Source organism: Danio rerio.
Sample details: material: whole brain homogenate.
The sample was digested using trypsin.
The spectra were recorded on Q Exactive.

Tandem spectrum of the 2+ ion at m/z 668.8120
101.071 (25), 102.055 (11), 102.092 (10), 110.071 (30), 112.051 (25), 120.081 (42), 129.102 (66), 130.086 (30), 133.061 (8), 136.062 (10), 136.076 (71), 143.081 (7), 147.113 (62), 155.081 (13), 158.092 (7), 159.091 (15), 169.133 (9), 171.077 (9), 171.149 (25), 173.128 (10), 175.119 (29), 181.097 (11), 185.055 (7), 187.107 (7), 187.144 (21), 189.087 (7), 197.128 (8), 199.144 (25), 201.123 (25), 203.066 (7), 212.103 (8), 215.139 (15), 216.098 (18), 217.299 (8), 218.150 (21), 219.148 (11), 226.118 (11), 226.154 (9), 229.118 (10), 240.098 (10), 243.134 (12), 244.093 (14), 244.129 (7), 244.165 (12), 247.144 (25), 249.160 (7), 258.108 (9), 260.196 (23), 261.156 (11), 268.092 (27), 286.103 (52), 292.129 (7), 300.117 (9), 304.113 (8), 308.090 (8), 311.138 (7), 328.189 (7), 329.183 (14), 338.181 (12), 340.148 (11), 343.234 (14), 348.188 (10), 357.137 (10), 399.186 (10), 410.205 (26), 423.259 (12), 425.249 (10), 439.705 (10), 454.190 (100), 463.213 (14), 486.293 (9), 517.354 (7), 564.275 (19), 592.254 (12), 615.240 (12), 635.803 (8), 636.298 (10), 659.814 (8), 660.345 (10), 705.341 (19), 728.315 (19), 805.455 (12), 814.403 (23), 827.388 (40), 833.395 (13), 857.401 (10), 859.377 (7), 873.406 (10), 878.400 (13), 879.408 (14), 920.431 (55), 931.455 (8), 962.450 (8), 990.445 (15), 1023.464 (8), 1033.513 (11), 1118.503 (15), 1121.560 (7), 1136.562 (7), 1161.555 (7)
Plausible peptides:
* DSTISQLEDSNK (confidence 90%)
Modified residues: none | Precursor error: -4.5 ppm | Intensity explained: 27% | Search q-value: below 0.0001 | Protein: Rho-associated protein kinase (rock1, A0A8M9PRV2) | Taxon: Danio rerio | Residues the ladder does not order: D1-S2
Interpreted peaks:
  147.113 y1 +K
  261.156 y2 +N
  348.188 y3 +S
  463.213 y4 +D
  592.254 y5 +E
  705.341 y6 +L
  833.395 y7 +Q
  920.431 y8 +S
  1033.513 y9 +I
  203.066 b2 +DS
  304.113 b3 +T
  129.102 y1-H2O
  130.086 y1-NH3
  244.129 y2-NH3
  185.055 b2-H2O
  286.103 b3-H2O
  399.186 b4-H2O
  659.814 prec-H2O²⁺
  329.183 int. ISQ
  101.071 imm. Q
  102.055 imm. E